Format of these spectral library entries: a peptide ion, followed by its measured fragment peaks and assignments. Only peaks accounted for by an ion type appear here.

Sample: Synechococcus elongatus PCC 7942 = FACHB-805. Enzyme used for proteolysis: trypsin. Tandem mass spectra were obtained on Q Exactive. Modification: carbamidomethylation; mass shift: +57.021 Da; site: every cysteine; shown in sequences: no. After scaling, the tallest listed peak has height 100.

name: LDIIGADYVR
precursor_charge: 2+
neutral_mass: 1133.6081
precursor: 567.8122
mz: [101.071,129.066,136.076,143.118,158.092,171.113,175.119,199.180,201.123,227.175,229.118,235.144,244.093,251.102,257.161,263.139,274.187,279.098,314.206,342.202,357.176,407.155,420.223,437.250,552.278,623.314,663.307,680.336,793.419,906.503,1021.532]
int: [4.9,4.8,19.5,4.3,5.9,4.1,36.9,18.6,28.3,4.0,50.8,5.3,8.6,4.7,8.2,4.2,3.3,4.3,4.0,17.1,3.5,9.2,3.9,39.4,6.6,9.1,3.8,100.0,46.5,15.2,10.9]
assignment: ["int GA-CO","int GA","Y immonium","int IG-CO","y_1-NH3","int IG","y_1","int II-CO","a_2","int II","b_2","int YV-CO","int GAD","int DY-CO","y_2-NH3","int YV","y_2","int DY","a_3","b_3","int IGAD","int GADY","y_3-NH3","y_3","y_4","y_5","y_6-NH3","y_6","y_7","y_8","y_9"]
Match probability: 99%

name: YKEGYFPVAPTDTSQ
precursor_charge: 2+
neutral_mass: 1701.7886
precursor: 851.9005
mz: [101.071,120.081,130.050,136.076,141.102,147.076,169.097,169.133,171.076,171.113,181.097,189.087,197.128,199.108,216.098,217.082,234.108,268.165,270.145,292.165,296.124,314.134,332.125,335.156,350.134,368.160,385.171,415.182,421.207,478.229,497.203,502.213,581.292,630.272,641.292,648.283,719.319,760.366,788.361,915.443,984.482,1027.523,1055.518]
int: [13.3,39.5,67.1,49.0,8.0,100.0,7.9,20.6,6.8,10.8,9.0,7.4,19.2,17.8,13.7,36.9,70.7,26.4,5.7,16.2,16.9,49.2,5.3,6.6,26.3,5.9,15.6,29.4,8.0,8.1,11.2,15.3,8.2,17.0,9.1,63.9,23.0,11.2,20.8,9.3,11.4,6.7,24.4]
assignment: ["Q immonium","F immonium","y_1-NH3","Y immonium","int AP-CO","y_1","int AP","int PV-CO","int TS-H2O","int VA","int PT-H2O","int TS","int PV","int PT","y_2-H2O","y_2-NH3","y_2","int PVA","int APT","b_2","int PTD-H2O","int PTD","int EGY-H2O","y_3","int EGY","int GYF","int APTD","int PTDT","b_3","b_4","int EGYF","int PTDTS","int PVAPTD","y_6-H2O","b_5","y_6","y_7","a_6","b_6","y_9","b_8","a_9","b_9"]
Match probability: 99%

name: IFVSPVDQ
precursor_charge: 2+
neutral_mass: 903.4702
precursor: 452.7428
mz: [101.071,120.081,129.066,130.050,147.076,157.097,159.113,167.081,169.097,169.133,185.092,187.108,197.128,219.149,233.165,244.092,245.077,247.144,261.159,262.103,266.149,284.160,312.155,316.165,334.175,360.228,399.186,429.249,447.260,458.224,544.310]
int: [12.9,83.8,5.2,100.0,83.5,9.4,3.6,3.7,3.8,38.9,17.7,17.2,26.7,7.1,69.0,15.5,31.5,6.2,67.1,50.6,9.9,18.4,41.6,5.8,10.1,12.8,17.7,11.1,14.1,14.3,5.6]
assignment: ["Q immonium","F immonium","y_1-H2O","y_1-NH3","y_1","int SP-CO","int VS-CO","int SP-H2O","int VS-H2O","int PV-CO","int SP","int VS","int PV","int FV-CO","a_2","y_2-H2O","y_2-NH3","int FV","b_2","y_2","int VSP-H2O","int VSP","int PVD","int FVS-H2O","int FVS","b_3","int SPVD","b_4-H2O","b_4","y_4","b_5"]
Match probability: 99%

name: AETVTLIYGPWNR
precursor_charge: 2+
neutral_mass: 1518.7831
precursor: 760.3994
mz: [102.055,136.076,155.081,159.092,173.092,173.128,175.119,183.113,187.144,201.087,201.123,213.087,215.139,231.097,256.144,272.135,284.124,284.139,284.160,289.161,302.134,302.170,383.193,484.240,502.250,555.268,572.294,597.324,612.289,629.315,775.354,792.378,905.462,1018.545,1119.593,1218.660,1319.711]
int: [10.7,11.8,14.2,12.1,32.1,25.0,28.8,7.8,10.5,55.5,20.4,13.8,15.0,5.5,5.6,6.3,69.0,7.0,20.2,6.6,37.0,9.6,13.7,9.3,5.2,11.9,23.8,10.2,12.6,76.0,8.1,100.0,73.1,39.0,62.5,12.7,7.9]
assignment: ["E immonium","Y immonium","int GP","W immonium","a_2","int TV-CO","y_1","int TV-H2O","int TL-CO","b_2","int TV","int ET-H2O","int TL","int ET","int PW-CO","y_2-NH3","b_3-H2O","int PW","int TVT-H2O","y_2","b_3","int TVT","b_4-H2O","b_5-H2O","b_5","y_4-NH3","y_4","b_6-H2O","y_5-NH3","y_5","y_6-NH3","y_6","y_7","y_8","y_9","y_10","y_11"]
Match probability: 99%

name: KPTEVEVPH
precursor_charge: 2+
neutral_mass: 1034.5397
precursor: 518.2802
mz: [101.108,102.055,110.072,156.077,209.128,226.155,235.119,253.129,310.140,328.150,330.165,340.150,352.197,358.160,427.219,454.228,555.312,556.262,580.307,655.326,666.344,684.355,755.428,765.420,783.424,810.391]
int: [6.5,10.1,49.3,80.2,9.9,20.2,65.2,100.0,8.8,13.0,4.6,3.9,4.9,4.2,8.0,6.7,3.9,17.9,5.0,9.6,3.6,12.7,5.0,4.2,17.7,3.8]
assignment: ["a_1","E immonium","H immonium","y_1","b_2-NH3","b_2","y_2-H2O","y_2","int PTE-H2O","int PTE","int TEV","int EVE-H2O","y_3","int EVE","int PTEV","y_8^2","b_5","int PTEVE","y_5","int PTEVEV","b_6-H2O","b_6","a_7","b_7-H2O","b_7","y_7"]
Match probability: 90%

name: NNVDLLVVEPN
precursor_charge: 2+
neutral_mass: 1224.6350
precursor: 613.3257
mz: [102.055,133.061,199.181,201.123,212.067,213.087,214.119,227.175,229.093,229.118,230.113,311.135,328.162,328.186,329.145,341.146,342.202,426.163,441.271,443.189,539.246,556.271,652.330,669.355]
int: [5.5,32.8,4.3,4.7,5.2,16.5,3.0,3.1,17.9,7.4,100.0,2.9,7.2,3.8,2.9,2.3,5.9,4.1,4.3,7.0,4.7,4.9,4.2,5.0]
assignment: ["E immonium","y_1","int LL-CO","int DL-CO","b_2-NH3","y_2-NH3","int NV","int LL","b_2","int DL","y_2","b_3-NH3","b_3","int VDL","int NVD","y_3-H2O","int DLL","b_4-NH3","int VDLL","b_4","b_5-NH3","b_5","b_6-NH3","b_6"]
Match probability: 99%